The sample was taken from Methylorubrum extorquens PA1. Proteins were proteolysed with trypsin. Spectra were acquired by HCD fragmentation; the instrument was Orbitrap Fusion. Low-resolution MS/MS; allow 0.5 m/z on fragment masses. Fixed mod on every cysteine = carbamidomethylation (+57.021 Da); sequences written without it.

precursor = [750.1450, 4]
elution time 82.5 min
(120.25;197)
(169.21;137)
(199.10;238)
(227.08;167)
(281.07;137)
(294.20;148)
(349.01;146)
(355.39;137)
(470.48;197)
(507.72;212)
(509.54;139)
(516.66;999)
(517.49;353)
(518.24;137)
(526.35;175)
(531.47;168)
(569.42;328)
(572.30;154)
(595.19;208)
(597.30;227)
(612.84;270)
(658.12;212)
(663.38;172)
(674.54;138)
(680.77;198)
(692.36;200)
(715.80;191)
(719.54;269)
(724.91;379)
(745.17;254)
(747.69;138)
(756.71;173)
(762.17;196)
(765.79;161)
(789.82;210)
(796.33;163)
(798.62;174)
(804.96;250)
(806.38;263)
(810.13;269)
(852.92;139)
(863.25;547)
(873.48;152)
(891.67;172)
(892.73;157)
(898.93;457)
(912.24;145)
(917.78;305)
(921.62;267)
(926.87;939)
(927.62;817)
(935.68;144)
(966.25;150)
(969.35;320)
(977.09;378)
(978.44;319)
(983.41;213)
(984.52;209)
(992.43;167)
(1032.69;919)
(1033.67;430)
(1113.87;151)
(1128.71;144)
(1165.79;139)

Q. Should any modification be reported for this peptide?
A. No, nothing to report.

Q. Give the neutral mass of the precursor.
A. 2996.551 Da, found by subtracting 1.00728 from the m/z and multiplying the difference by 4.

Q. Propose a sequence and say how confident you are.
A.
  TKVYEAIVRGDDTFEAGIPESFNVLVK - confident

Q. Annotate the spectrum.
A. 572.30 = y5+, 719.54 = y6+ +F, 806.38 = y7+ +S, 935.68 = y8+ +E, 1032.69 = y9+ +P, 969.35 = y18++, 692.36 = b6+, 724.91 = b13++, 798.62 = b14++ +F, 863.25 = b15++ +E, 898.93 = b16++ +A, 926.87 = b17++ +G, 983.41 = b18++ +I, 1128.71 = y10-NH3+, 120.25 = F immonium, 1033.67 = y9+ isotope